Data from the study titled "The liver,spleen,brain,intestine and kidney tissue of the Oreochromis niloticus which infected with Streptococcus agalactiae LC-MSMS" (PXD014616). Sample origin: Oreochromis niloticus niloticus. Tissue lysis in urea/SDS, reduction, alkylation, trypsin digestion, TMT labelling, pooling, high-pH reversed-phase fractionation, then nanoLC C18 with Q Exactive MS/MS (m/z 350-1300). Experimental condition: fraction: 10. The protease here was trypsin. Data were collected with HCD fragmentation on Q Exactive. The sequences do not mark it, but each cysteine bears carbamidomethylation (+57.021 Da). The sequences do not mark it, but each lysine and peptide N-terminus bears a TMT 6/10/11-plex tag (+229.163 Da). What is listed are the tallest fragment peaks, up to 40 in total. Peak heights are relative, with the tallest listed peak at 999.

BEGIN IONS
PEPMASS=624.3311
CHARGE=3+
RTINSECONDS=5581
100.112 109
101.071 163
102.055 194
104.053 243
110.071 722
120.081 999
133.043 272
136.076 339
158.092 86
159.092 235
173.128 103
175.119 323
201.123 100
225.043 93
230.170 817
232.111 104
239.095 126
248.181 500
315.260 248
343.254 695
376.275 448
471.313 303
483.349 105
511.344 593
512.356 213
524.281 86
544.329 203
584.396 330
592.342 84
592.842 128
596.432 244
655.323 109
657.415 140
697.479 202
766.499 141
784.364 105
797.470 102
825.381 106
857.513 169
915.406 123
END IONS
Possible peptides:
* IQLLCVMEMTFTR: 99%
Mods: only the fixed ones | Chemical formula: C79[13C]4H140N19[15N]O22S3 | Calculated mass: 1869.9718 Da | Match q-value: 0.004 | Protein: 26S proteasome non-ATPase regulatory subunit 13 (PSMD13, A0A669F391) | Precursor neutral mass: 1869.971 Da
Fragment matches: 101.071: Imm-Q | 102.055: Imm-E | 104.053: Imm-M | 120.081: Imm-F | 133.043: Imm-C(cam) | 158.092: y(1)-NH3 | 175.119: y(1) | 230.170: whole tag | 315.260: a(1) | 343.254: b(1) | 471.313: b(2) | 524.281: y(4) | 584.396: b(3) | 655.323: y(5) | 697.479: b(4) | 784.364: y(6) | 857.513: b(5) | 915.406: y(7)